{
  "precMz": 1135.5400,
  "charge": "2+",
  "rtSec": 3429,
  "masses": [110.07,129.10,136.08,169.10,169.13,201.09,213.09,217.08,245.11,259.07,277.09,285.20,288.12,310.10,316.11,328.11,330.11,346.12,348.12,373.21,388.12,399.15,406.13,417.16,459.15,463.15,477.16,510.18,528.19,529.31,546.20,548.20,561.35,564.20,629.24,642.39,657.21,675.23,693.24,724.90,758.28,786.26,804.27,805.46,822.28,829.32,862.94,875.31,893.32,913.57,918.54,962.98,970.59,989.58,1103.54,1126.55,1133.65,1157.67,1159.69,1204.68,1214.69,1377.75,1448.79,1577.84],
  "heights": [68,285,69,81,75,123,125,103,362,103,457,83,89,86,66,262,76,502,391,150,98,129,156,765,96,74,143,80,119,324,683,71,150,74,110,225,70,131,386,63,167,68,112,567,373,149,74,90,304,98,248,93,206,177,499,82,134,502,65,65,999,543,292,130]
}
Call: [+42.0106]-STDAEMECFGPAALYLRKPE (prob. 90%)
Modified residues: acetylation on the N-terminus
Monoisotopic mass: 2269.0395 Da
Error: +11.4 ppm
Explained intensity: 51%
Peak identities: 136.08 is Imm-Y, 169.10 is internal PA, 201.09 is internal AE, 213.09 is b2-H2O, 217.08 is internal TD, 245.11 is y2, 285.20 is internal RK, 288.12 is internal TDA, 316.11 is internal DAE, 328.11 is b3-H2O, 346.12 is b3, 373.21 is y3, 399.15 is b4-H2O, 417.16 is b4, 528.19 is b5-H2O, 529.31 is y4, 546.20 is b5, 561.35 is internal YLRK, 642.39 is y5, 805.46 is y6, 918.54 is y7, 989.58 is y8, 1157.67 is y10, 1214.69 is y11

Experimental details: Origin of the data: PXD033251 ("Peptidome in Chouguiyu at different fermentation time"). Derived from Siniperca chuatsi. Sample conditions: material: fermented fish (Chouguiyu); treatment: spontaneous fermentation; time: 8 days fermentation; extract: peptide extract (0.01 M HCl, ethanol deproteinised). The samples were not digested with a protease. The peptide ions were fragmented by HCD; the mass spectrometer was Q Exactive HF.